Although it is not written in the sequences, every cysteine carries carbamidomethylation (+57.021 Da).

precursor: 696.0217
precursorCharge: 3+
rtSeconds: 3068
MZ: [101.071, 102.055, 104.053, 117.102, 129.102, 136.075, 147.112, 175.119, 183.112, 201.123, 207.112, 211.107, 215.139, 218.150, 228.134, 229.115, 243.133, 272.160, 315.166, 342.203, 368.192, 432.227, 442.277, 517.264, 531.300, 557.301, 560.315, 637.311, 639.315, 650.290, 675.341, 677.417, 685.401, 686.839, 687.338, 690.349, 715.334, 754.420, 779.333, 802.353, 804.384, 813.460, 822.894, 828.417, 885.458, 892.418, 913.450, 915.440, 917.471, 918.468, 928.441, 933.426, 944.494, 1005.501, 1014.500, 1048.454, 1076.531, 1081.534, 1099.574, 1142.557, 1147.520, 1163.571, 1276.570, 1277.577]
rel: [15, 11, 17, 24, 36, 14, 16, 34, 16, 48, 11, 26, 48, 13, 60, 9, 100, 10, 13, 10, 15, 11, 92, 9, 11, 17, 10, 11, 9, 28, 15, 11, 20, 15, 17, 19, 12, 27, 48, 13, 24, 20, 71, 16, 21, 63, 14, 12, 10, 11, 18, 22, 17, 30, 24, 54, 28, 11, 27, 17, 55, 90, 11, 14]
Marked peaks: 175.119 y1, 442.277 y4, 557.301 y5, 685.401 y6, 813.460 y7, 944.494 y8, 754.420 b7, 885.458 b8, 1014.500 b9, 1142.557 b10, 637.311 b11++, 822.894 b14++, 129.102 a2, 690.349 precursor-NH3+++, 101.071 imm Q, 102.055 imm E, 104.053 imm M
Suggested sequence: GVRQEALMEQMQKDPAVR
Conf.: confident, 99%
Alternatives: -
Modified residues: none
Share of listed intensity explained: 29%
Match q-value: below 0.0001
Measured neutral mass: 2085.043 Da
Order taken from the database: G1-L7, P15-V17
Looks chimeric with: IEVDEEDNSALR (2+), giving 243.133 b2, 342.203 b3, 560.315 y5, 675.341 y6, 804.384 y7, 933.426 y8, 1048.454 y9, 1147.520 y10, 1276.570 y11

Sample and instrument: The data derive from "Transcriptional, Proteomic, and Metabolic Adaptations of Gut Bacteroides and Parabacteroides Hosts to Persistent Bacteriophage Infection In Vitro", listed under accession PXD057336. Proteolysis: trypsin. The measurements used Orbitrap Exploris 480 as the mass spectrometer and HCD for fragmentation.